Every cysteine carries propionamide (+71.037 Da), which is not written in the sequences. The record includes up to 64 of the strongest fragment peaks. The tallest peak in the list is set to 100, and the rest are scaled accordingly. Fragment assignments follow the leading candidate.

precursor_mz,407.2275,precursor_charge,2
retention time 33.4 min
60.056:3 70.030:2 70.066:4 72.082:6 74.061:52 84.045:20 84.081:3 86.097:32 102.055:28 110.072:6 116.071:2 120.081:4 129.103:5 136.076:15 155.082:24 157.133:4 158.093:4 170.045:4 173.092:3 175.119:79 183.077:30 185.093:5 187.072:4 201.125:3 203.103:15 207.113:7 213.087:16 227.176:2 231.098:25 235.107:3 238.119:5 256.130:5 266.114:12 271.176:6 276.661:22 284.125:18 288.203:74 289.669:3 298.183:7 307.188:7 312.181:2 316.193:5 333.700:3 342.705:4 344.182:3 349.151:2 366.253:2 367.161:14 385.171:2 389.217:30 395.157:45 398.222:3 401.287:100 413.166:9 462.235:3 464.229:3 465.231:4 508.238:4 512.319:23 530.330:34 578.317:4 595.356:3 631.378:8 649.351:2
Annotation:
m/z 175.119: y1
m/z 288.203: y2
m/z 401.287: y3
m/z 530.330: y4
m/z 213.087: b2
m/z 284.125: b3
m/z 413.166: b4
m/z 158.093: y1-NH3
m/z 271.176: y2-NH3
m/z 512.319: y4-H2O
m/z 342.705: y6-H2O++
m/z 266.114: b3-H2O
m/z 395.157: b4-H2O
m/z 508.238: b5-H2O
m/z 84.045: a1
m/z 185.093: a2
m/z 256.130: a3
m/z 385.171: a4
m/z 398.222: precursor-H2O++
m/z 155.082: int. TA-H2O
m/z 173.092: int. TA
m/z 227.176: int. LL
m/z 74.061: imm. T
m/z 86.097: imm. L/I
m/z 102.055: imm. E
Sequence: (-17.03)-QTAELLR (prob. 99%)
Mods: cyclisation to pyroglutamate on the N-terminus
Monoisotopic mass: 812.4392 Da
Precursor error: +1.5 ppm
Organism: Bos taurus
Precursor neutral mass: 812.440 Da
Residues whose order the peaks leave open: Q1-T2

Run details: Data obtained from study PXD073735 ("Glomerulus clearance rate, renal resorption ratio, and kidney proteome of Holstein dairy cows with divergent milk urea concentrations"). The sample material stems from Bos taurus. Conditions of this sample: strain: German Holstein; material: kidney cortex and medulla; medium: total mixed ration, 15% crude protein. Proteins were proteolysed with trypsin. The measurements were made on Q Exactive HF.